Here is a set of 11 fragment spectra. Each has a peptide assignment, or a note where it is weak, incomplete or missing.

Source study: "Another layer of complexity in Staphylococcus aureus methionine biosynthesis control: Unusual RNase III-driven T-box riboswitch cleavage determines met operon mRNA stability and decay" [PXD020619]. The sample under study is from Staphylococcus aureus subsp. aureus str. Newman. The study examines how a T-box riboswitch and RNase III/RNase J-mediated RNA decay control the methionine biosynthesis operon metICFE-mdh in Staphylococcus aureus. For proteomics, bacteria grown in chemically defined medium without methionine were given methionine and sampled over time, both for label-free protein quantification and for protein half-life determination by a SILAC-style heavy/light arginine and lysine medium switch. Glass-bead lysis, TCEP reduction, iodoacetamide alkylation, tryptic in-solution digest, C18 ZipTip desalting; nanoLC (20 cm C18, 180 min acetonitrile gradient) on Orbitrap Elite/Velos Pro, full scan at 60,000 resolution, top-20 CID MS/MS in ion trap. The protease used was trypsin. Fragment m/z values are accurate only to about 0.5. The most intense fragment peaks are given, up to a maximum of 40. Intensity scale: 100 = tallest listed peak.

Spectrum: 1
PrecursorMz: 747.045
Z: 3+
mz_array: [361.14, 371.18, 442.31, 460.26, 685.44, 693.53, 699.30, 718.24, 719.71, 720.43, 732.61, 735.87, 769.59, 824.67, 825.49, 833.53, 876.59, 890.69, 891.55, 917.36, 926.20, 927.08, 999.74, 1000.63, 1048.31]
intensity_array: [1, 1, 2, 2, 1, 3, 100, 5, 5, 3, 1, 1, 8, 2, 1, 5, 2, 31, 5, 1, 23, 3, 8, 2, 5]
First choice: SGPFANQVGEVQEIETDK(+8.01)FK(+8.01)
Certainty: 0.90
Mods: a heavy SILAC label on K18 and a heavy SILAC label on K20; Bonds covered: 7 of 19; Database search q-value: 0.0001; Protein: Transcription termination/antitermination protein NusG (nusG, P0C1S3)
Identified fragments: 699.30 (y18³⁺); 718.24 (y19³⁺); 769.59 (y13²⁺); 833.53 (y14²⁺); 890.69 (y15²⁺); 926.20 (y16²⁺); 999.74 (y17²⁺); 1048.31 (y18²⁺)

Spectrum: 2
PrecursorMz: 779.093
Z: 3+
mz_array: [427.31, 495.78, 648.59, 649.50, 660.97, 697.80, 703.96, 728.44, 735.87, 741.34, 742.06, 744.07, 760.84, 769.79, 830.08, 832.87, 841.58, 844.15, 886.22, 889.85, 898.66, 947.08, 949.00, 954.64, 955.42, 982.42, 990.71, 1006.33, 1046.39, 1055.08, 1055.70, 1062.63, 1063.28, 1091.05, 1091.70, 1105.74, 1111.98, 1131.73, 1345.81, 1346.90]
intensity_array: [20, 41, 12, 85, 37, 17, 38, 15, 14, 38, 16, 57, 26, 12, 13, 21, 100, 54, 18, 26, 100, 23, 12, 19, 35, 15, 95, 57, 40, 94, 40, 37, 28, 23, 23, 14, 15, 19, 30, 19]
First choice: ILEAINPEK(+8.01)DVDGFHPINIGK(+8.01)
Certainty: 0.99
Mods: a heavy SILAC label on K9 and a heavy SILAC label on K21; Bonds covered: 14 of 20; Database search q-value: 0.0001; Protein: Bifunctional protein FolD (folD, A6QFS2)
Identified fragments: 427.31 (b4); 495.78 (y9²⁺); 649.50 (y6); 703.96 (y19³⁺); 728.44 (y13²⁺); 841.58 (y15²⁺); 844.15 (b15²⁺); 898.66 (y16²⁺); 949.00 (b17²⁺); 955.42 (y17²⁺); 990.71 (y9 or y18²⁺); 1006.33 (b18²⁺); 1055.08 (y19²⁺); 1062.63 (b19²⁺); 1091.05 (b20²⁺); 1105.74 (y10); 1111.98 (y20²⁺); 1131.73 (b10); 1345.81 (b12); 1346.90 (b12 M+1)

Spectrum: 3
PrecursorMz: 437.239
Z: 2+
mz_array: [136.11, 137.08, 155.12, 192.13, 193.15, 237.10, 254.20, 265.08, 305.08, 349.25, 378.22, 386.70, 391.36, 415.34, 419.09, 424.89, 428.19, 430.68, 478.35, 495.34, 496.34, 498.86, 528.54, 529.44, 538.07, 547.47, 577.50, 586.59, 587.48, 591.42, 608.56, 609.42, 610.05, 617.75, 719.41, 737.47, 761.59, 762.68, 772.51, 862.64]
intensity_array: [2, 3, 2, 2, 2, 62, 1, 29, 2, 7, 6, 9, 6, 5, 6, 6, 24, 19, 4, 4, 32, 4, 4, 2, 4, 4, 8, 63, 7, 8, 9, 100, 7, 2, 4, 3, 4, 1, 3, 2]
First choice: TYIFGHK(+8.01)
Certainty: 0.99
Mods: a heavy SILAC label on K7; Bonds covered: 5 of 6; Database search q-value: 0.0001; Protein: Probable manganese-dependent inorganic pyrophosphatase (ppaC, P65752)
Identified fragments: 136.11 (imm. Y); 137.08 (y1-H2O); 155.12 (y1); 237.10 (a2); 265.08 (b2); 349.25 (y3); 378.22 (b3); 386.70 (y6²⁺); 428.19 (precursor-H2O²⁺); 478.35 (y4-H2O); 496.34 (y4); 591.42 (y5-H2O); 609.42 (y5); 719.41 (b6); 772.51 (y6)

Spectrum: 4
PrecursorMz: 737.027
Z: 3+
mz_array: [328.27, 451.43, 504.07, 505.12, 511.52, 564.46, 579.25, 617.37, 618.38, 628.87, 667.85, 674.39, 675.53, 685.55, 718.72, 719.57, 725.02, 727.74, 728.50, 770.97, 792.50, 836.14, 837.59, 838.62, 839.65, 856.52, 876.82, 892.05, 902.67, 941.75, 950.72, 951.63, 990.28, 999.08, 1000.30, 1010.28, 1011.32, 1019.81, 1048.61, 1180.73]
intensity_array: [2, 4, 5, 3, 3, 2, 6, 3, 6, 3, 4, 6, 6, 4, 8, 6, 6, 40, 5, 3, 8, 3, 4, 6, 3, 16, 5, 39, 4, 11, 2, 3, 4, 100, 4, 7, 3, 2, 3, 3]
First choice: LVDVAQDVIVR(+10.01)EEDC(+57.02)GTDR(+10.01)
Certainty: 0.99
Mods: a heavy SILAC label on R11, carbamidomethylation on C15 and a heavy SILAC label on R19; Bonds covered: 11 of 18; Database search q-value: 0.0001
Identified fragments: 328.27 (b3); 579.25 (y9²⁺); 618.38 (y5); 628.87 (y10²⁺); 674.39 (b12²⁺); 685.55 (y11²⁺); 792.50 (y13²⁺); 856.52 (y14²⁺); 892.05 (y15²⁺); 941.75 (y16²⁺); 999.08 (y17²⁺); 1048.61 (y18²⁺)

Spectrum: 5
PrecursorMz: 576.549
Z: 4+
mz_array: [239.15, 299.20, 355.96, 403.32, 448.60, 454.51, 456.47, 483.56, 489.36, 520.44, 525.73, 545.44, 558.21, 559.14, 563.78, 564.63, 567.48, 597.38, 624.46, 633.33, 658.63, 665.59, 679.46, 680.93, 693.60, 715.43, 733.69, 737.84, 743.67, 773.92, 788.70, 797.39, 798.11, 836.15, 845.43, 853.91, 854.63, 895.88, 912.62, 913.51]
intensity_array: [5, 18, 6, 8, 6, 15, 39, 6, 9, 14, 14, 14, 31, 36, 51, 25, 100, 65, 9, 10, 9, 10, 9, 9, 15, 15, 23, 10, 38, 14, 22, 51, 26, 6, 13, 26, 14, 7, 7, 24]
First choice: QHDVK(+8.01)GDVYQSLSQLPESVR(+10.01)
Certainty: 0.90
Mods: a heavy SILAC label on K5 and a heavy SILAC label on R20; Bonds covered: 7 of 19; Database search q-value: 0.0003; Protein: FeS assembly protein SufD (sufD, A0A0H3KFA1)
Identified fragments: 299.20 (y5²⁺); 355.96 (y6²⁺); 489.36 (b13³⁺); 525.73 (b9²⁺); 563.78 (y10²⁺); 597.38 (y5); 624.46 (b11-H2O²⁺); 633.33 (b11²⁺); 680.93 (b12-H2O²⁺); 733.69 (b13²⁺); 797.39 (b14²⁺); 853.91 (b15²⁺); 912.62 (y16²⁺)

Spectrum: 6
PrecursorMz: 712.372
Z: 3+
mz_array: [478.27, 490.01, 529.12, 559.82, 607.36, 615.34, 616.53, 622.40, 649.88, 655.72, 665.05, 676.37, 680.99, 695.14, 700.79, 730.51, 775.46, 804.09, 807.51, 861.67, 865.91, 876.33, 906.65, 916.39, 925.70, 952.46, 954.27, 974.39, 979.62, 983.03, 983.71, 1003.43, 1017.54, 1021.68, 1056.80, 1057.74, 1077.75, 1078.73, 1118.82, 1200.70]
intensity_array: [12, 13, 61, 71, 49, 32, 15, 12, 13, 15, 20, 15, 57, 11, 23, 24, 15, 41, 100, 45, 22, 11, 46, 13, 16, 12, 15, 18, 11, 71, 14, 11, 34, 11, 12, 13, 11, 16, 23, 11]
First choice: AVDQDFVKNPDVTVEAFLK
Certainty: 0.99
Mods: none; Bonds covered: 12 of 18; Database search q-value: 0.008; Protein: Elongation factor Ts (tsf, A6QGF7); Peptide ends: one end was not made by the enzyme
Identified fragments: 478.27 (y4); 559.82 (y10²⁺); 607.36 (y5); 615.34 (b11²⁺); 665.05 (b12²⁺); 676.37 (b6); 680.99 (y12²⁺); 730.51 (y13²⁺); 775.46 (b7); 804.09 (y14²⁺); 807.51 (y7); 861.67 (y15²⁺); 906.65 (y8); 925.70 (y16²⁺); 983.03 (y17²⁺); 1017.54 (b9); 1021.68 (y9)

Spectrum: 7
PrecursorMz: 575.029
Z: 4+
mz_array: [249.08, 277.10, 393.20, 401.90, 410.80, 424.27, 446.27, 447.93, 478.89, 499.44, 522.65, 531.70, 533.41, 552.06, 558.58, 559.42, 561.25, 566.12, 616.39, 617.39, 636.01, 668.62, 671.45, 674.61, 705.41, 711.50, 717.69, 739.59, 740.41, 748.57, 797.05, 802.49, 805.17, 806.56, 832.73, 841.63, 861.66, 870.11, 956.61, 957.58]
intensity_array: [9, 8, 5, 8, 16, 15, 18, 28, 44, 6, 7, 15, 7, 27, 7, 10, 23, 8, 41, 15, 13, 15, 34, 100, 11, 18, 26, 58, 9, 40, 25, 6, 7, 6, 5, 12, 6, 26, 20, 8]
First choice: FENKDAN(+0.98)GQQHAPGWGLDALK
Certainty: 0.90
Mods: deamidation on N7; Bonds covered: 9 of 20; Protein: Uncharacterized protein (NWMN_0347, A0A0H3K6W6)
Identified fragments: 277.10 (b2); 410.80 (b7²⁺); 424.27 (b11³⁺); 446.27 (y4); 447.93 (b12³⁺); 478.89 (y9²⁺); 531.70 (y15³⁺); 559.42 (y5); 616.39 (y6); 617.39 (y6 M+1); 636.01 (b11²⁺); 671.45 (b12²⁺); 674.61 (y19³⁺); 705.41 (b6); 717.69 (y20³⁺ or b20³⁺); 739.59 (y14²⁺); 748.57 (b14²⁺); 797.05 (y15²⁺); 802.49 (y7); 841.63 (b15²⁺); 870.11 (b16²⁺); 956.61 (y9); 957.58 (y9 M+1)

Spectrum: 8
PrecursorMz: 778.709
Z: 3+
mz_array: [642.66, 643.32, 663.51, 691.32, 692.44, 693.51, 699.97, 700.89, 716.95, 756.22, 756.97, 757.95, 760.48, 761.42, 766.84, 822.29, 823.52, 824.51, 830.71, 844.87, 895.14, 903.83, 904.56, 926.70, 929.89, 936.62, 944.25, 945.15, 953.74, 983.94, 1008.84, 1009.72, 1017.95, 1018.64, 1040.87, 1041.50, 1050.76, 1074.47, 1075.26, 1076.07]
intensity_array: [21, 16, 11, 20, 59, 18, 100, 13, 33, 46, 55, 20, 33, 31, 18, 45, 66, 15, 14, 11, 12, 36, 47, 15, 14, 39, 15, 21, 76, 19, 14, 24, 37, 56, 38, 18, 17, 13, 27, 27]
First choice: none found

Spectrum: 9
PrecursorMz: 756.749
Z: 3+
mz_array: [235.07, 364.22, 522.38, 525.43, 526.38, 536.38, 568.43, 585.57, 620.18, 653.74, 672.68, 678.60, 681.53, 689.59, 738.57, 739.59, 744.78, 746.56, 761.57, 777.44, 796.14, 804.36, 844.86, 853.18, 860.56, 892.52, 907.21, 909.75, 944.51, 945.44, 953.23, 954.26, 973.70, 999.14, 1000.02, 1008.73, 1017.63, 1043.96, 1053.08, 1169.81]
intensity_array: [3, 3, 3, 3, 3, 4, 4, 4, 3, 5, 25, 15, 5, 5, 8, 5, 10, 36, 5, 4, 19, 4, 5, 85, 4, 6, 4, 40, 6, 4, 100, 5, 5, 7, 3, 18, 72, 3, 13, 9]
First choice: YAQ(+0.98)SLNVNAHPVIVGPITFVK
Certainty: 0.55
Alternative assignments: YAQSLN(+0.98)VNAHPVIVGPITFVK - 0.40
Localization is not certain.
Protein: 5-methyltetrahydropteroyltriglutamate--homocysteine methyltransferase (metE, A6QE38)
Identified fragments, taking the likeliest candidate: 235.07 (b2); 364.22 (b3); 536.38 (a5); 585.57 (y11²⁺); 689.59 (y13²⁺); 746.56 (y14²⁺); 761.57 (y7); 777.44 (b7); 796.14 (y15²⁺); 853.18 (y16²⁺); 860.56 (y8); 909.75 (y17²⁺); 944.51 (b9-H2O); 953.23 (y18²⁺); 973.70 (y9); 1008.73 (y19-H2O²⁺); 1017.63 (y19²⁺); 1169.81 (y11)

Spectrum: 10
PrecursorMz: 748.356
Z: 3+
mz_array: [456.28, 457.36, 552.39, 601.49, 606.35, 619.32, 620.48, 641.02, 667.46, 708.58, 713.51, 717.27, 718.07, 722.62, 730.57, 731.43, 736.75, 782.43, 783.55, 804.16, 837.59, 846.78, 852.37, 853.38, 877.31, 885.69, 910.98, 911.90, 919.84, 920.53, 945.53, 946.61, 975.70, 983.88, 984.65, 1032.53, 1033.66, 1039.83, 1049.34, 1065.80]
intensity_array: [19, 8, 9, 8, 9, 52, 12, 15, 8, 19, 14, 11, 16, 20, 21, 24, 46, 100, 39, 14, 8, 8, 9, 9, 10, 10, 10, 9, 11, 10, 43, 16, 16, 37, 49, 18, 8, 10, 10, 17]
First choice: IYKFN(+0.98)GEEDNSYYYPVIK
Certainty: 0.85
Alternative assignments: IYKFNGEEDN(+0.98)SYYYPVIK - 0.05
Localization is not certain.
Mods: deamidation on N5; Bonds covered: 10 of 17; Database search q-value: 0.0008
Identified fragments, taking the likeliest candidate: 456.28 (y4); 457.36 (y4 M+1); 552.39 (b4); 606.35 (b10²⁺); 619.32 (y5); 620.48 (y5 M+1); 667.46 (b5); 731.43 (b12²⁺); 782.43 (y6); 783.55 (y6 M+1); 846.78 (y14²⁺); 919.84 (y15²⁺); 945.53 (y7); 946.61 (y7 M+1); 983.88 (y16²⁺); 1032.53 (y8); 1033.66 (y8 M+1); 1065.80 (y17²⁺)

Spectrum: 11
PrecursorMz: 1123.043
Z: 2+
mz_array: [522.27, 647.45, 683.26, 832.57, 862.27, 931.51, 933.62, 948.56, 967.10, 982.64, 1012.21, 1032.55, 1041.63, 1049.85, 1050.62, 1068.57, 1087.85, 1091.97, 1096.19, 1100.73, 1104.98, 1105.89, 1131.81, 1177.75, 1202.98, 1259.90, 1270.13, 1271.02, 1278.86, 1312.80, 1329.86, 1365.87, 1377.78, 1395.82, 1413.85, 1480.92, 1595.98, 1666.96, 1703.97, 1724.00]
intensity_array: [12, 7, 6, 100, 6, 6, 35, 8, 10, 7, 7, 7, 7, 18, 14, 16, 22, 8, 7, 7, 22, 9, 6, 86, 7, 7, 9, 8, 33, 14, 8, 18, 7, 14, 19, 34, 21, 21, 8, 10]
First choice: YISSQADN(+0.98)STPFTPNVSLFR
Certainty: 0.98
Mods: deamidation on N8; Bonds covered: 10 of 19; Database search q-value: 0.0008; Protein: Aminotransferase, class V (NWMN_1616, A0A0H3K8Z8)
Identified fragments: 522.27 (y4); 832.57 (y7); 933.62 (y8); 1041.63 (y19²⁺); 1068.57 (b10); 1177.75 (y10); 1278.86 (y11); 1312.80 (b12); 1365.87 (y12); 1395.82 (b13-H2O); 1413.85 (b13); 1480.92 (y13); 1595.98 (y14); 1666.96 (y15); 1724.00 (b16)